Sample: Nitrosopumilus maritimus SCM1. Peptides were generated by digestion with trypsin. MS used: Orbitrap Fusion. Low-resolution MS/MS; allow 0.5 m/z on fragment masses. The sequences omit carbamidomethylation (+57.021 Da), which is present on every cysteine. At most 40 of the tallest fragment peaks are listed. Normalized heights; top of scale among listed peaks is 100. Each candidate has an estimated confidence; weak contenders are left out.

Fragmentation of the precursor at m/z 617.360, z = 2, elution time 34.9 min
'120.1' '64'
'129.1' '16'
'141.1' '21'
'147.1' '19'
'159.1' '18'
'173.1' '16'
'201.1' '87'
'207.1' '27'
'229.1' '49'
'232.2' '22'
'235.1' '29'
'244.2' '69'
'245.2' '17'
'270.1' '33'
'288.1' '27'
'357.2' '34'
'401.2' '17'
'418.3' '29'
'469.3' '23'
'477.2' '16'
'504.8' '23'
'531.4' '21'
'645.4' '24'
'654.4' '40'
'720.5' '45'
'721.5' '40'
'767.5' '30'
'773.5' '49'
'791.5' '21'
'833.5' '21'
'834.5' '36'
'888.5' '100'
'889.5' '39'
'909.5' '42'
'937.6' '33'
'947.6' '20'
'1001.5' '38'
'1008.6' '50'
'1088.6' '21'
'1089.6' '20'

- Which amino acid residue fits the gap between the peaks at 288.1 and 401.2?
  A residue mass of 113.1, that of leucine or isoleucine (L/I), matches the observed gap of 113.1.

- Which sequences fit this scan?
  GTELITVYIPK 99%

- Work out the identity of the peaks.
  y1 +K at 147.1 | y2 +P at 244.2 | y3 +I at 357.2 | y6 +TVY at 720.5 | y7 +I at 833.5 | b2 +GT at 159.1 | b3 +E at 288.1 | b4 +L at 401.2 | y1-H2O at 129.1 | b2-H2O at 141.1 | b3-H2O at 270.1

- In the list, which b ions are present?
  b2, b3 and b4.